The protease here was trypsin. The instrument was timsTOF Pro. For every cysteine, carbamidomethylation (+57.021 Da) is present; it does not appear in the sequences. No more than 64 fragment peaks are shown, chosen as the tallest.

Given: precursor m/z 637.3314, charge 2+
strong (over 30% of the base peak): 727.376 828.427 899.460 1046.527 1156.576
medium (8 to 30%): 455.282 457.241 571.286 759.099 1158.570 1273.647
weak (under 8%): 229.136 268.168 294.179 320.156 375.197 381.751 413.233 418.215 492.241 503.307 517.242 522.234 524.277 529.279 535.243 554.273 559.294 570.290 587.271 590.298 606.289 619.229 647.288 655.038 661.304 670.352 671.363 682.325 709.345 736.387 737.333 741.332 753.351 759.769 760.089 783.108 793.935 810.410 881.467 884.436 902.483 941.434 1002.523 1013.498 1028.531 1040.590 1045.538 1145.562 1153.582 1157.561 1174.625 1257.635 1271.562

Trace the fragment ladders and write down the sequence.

A precursor at m/z 637.3314 with charge 2+ means a neutral mass of 1272.648 Da.

Here is the y series, read from the C-terminus and starting from water plus a proton (19.018):
y2 294.179: +275.161 = a gap that fits F + K (order open)
y3 457.241: +163.062 = Y
y4 571.286: +114.045 = N
y5 670.352: +99.066 = V
y6 727.376: +57.024 = G
y7 828.427: +101.051 = T
y8 899.460: +71.033 = A
y9 1046.527: +147.067 = F
From the last y ion to the whole peptide (MH+): 227.13 = a gap that fits A + R, or L/I + N, or Q + V (order open)

Together the steps give [227.13]FATGVNY[275.161], with each open stretch written as its mass.

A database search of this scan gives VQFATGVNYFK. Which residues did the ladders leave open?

VQ weighs 227.127, for the gap of 227.13.
FK weighs 275.163, for the gap of 275.161.
The whole peptide comes to 1272.650 Da, against 1272.648 measured.

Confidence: firm
Annotated peaks:
294.179	y2
375.197	b3
457.241	y3
529.279	b5-H2O
571.286	y4
587.271	b6-NH3
670.352	y5
727.376	y6
810.410	y7-H2O
828.427	y7
899.460	y8
1028.531	y9-H2O
1046.527	y9
1156.576	y10-H2O
1157.561	y10-NH3
1273.647	parent